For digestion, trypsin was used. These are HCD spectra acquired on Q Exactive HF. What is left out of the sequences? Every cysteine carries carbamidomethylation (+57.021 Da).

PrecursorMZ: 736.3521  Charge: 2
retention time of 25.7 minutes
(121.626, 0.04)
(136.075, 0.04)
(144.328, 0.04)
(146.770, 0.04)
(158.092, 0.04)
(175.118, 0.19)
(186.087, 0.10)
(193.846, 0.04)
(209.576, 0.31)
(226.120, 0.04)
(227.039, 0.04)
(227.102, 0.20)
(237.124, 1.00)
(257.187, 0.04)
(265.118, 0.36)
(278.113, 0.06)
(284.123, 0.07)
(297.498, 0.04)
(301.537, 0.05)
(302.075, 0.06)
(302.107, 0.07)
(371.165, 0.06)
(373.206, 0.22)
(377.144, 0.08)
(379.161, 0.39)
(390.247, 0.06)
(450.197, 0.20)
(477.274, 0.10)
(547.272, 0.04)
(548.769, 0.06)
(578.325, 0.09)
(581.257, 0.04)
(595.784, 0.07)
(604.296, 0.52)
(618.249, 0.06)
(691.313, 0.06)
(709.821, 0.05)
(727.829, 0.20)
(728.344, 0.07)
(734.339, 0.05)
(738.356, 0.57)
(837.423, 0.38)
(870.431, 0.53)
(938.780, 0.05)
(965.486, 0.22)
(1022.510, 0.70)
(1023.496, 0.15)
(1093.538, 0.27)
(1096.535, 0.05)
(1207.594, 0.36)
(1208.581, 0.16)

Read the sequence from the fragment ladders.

With a charge of 2+, the precursor at m/z 736.3521 amounts to 1470.690 Da as a neutral molecule.

y series, C-terminal residue first, counted from water plus a proton (19.018):
y1 175.118: +156.100 = R
y3 390.247: +215.129 = tentatively K + S, order unknown
y4 477.274: +87.027 = S
y5 578.325: +101.051 = T
y6 738.356: +160.031 = C(+57.02)
y7 837.423: +99.067 = V
y8 965.486: +128.063 = Q
y9 1022.510: +57.024 = G
y10 1093.538: +71.028 = A
y11 1207.594: +114.056 = N
Going from the last y ion to the whole peptide (MH+): 264.10 = tentatively T + Y, order unknown

b ladder as read from the N-terminus, with a proton (1.007) as the base:
b2 265.118: +264.111 = tentatively T + Y, order unknown
b3 379.161: +114.043 = N
b4 450.197: +71.036 = A
b(n) 734.339: +284.142 = tentatively F + H, or Q + R, order unknown

What the steps support is (264.111 Da)NAGQVCTS(215.129 Da)R; they leave the rest open.

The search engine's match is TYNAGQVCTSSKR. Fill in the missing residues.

264.111 Da is TY, whose residues add up to 264.111.
215.129 Da is SK, whose residues add up to 215.127.
Peptide mass: 1470.689 Da (calculated).

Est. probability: 99%
Labelled peaks: y1 at 175.118, y3 at 390.247, y4 at 477.274, y5 at 578.325, y6 at 738.356, y7 at 837.423, y8 at 965.486, y9 at 1022.510, y10 at 1093.538, y10++ at 547.272, y11 at 1207.594, y11++ at 604.296, b2 at 265.118, b3 at 379.161, b4 at 450.197, b7 at 734.339, y1-NH3 at 158.092, y11-NH3++ at 595.784, b6-NH3 at 618.249, a2 at 237.124, p-NH3++ at 727.829, internal NA at 186.087, internal YN at 278.113, internal NAGQ at 371.165, imm Y at 136.075